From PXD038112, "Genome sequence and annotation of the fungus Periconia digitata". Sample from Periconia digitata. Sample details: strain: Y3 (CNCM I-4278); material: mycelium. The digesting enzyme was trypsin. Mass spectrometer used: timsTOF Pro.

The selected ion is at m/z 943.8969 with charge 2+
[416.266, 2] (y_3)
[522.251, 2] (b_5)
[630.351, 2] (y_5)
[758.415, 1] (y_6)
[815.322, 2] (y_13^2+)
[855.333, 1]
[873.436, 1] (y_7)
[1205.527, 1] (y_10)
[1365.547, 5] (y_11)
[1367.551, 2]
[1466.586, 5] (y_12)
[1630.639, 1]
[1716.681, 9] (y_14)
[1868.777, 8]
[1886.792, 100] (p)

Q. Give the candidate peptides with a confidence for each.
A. {"AVSYTC(+57.02)GDC(+57.02)DQDVQLR": "99%"}

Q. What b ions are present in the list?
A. b5.

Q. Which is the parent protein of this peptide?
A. Uncharacterized protein (PDIGIT_LOCUS894, A0A9W4U3V3), residues 33 to 48.

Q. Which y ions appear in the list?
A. y3, y5, y6, y7, y10, y11, y12, y13 and y14.